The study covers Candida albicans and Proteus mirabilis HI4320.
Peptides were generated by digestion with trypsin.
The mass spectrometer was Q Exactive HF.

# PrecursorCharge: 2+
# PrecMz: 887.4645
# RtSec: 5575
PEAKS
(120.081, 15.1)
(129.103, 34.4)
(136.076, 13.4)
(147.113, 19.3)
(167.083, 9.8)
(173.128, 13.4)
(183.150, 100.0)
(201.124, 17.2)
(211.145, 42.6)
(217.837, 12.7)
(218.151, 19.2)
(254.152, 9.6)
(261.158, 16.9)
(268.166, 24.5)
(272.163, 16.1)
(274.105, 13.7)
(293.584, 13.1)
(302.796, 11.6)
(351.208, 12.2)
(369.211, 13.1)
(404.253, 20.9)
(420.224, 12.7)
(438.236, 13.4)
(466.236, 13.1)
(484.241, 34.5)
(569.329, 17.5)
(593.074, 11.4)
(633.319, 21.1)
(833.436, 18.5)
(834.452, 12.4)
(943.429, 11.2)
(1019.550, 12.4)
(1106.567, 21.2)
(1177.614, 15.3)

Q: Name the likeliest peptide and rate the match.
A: {"PLGTDLASSVSINDSVAK": "99%"}

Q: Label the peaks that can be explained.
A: 183.150 -> a2+; 211.145 -> b2+; 484.241 -> b5+; 129.103 -> y1-H2O+; 268.166 -> b3+; 1106.567 -> y11+; 633.319 -> y6+; 404.253 -> y4+; 147.113 -> y1+; 218.151 -> y2+; 833.436 -> y8+; 201.124 -> y2-NH3+; 272.163 -> internal-LGT; 1177.614 -> y12+; 274.105 -> internal-GTD; 369.211 -> b4+; 466.236 -> b5-H2O+; 1019.550 -> y10+; 351.208 -> b4-H2O+; 254.152 -> internal-LGT-H2O